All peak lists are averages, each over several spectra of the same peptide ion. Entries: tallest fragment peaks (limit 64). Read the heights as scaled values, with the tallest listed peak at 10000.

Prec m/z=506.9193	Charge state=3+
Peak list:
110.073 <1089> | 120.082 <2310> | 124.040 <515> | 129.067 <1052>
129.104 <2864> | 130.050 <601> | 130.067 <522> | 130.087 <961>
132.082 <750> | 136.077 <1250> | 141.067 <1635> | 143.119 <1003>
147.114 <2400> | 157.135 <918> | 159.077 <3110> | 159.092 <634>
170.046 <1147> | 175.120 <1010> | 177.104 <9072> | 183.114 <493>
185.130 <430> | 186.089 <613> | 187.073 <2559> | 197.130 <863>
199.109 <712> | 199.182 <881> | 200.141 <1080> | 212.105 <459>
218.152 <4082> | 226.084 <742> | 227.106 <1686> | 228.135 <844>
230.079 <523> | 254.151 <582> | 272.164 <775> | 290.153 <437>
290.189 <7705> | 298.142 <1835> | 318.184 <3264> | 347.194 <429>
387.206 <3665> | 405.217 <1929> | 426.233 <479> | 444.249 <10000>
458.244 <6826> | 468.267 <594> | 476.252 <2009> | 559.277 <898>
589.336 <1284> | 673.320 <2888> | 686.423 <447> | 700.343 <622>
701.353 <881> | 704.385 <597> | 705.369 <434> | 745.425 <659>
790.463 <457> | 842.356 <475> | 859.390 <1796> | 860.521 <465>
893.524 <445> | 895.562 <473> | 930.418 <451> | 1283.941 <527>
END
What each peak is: 147.114 (y1+ +K), 218.152 (y2+ +A), 347.194 (y3+ +E), 444.249 (y4+ +P), 559.277 (y5+ +D), 673.320 (y6+ +N), 859.390 (y8+ +GE), 930.418 (y9+ +A), 318.184 (b2+ +[Carbamidomethyl]-FL), 405.217 (b3+ +S), 476.252 (b4+ +A), 589.336 (b5+ +L), 129.104 (y1-H2O+), 130.087 (y1-NH3+), 200.141 (y2-H2O+), 426.233 (y4-H2O+), 842.356 (y8-NH3+), 387.206 (b3-H2O+), 458.244 (b4-H2O+), 177.104 (a1+), 290.189 (a2+), 129.067 (int AG), 141.067 (int SA-H2O), 157.135 (int AL-CO), 159.077 (int SA), 185.130 (int AL), 187.073 (int GE), 199.109 (int PE-CO), 227.106 (int PE), 230.079 (int ND), 254.151 (int LSA-H2O), 272.164 (int LSA), 298.142 (int PEA), 120.082 (imm. F)
Peptide call: [Carbamidomethyl]-FLSALAGENDPEAK
Certainty: high
Formula: C66H103N17O24
Monoisotopic mass: 1517.7362 Da
Bond coverage: 11 of 13

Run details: The sample was prepared from Escherichia coli. These are HCD spectra.